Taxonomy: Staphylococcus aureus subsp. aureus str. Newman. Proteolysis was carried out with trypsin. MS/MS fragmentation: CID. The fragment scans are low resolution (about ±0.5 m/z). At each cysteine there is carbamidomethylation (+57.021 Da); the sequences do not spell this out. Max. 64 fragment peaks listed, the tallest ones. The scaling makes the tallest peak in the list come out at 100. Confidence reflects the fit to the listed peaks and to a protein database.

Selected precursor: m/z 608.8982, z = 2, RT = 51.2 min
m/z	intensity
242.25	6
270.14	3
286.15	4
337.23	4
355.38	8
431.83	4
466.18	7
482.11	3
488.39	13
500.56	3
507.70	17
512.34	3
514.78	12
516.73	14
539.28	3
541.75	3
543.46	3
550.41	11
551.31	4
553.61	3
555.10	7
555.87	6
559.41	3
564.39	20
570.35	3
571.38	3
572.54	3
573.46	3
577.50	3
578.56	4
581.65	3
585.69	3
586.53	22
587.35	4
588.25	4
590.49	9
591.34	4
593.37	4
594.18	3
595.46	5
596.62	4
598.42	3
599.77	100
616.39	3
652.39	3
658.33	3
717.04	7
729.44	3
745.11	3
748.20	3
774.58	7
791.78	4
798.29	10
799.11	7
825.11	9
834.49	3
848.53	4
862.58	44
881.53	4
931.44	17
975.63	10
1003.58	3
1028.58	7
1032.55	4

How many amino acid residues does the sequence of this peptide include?
10 residues in total.

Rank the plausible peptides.
LKLPIIIHNR
ID confidence: secure, 98%

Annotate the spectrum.
242.25 (b2), 337.23 (b3-H2O), 355.38 (b3), 431.83 (y7++), 488.39 (y8++), 539.28 (y4), 599.77 (precursor-H2O++), 652.39 (y5), 774.58 (b7-NH3), 791.78 (b7), 862.58 (y7), 975.63 (y8)

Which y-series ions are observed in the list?
y4, y5, y7 and y8.

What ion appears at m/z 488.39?
m/z 488.39 represents y8++, namely the last 8 residues (LPIIIHNR), charge 2+.

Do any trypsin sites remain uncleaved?
n = 1; after K2.

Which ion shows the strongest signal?
The peak at m/z 599.77 belongs to precursor-H2O++, i.e. the whole peptide after loss of water.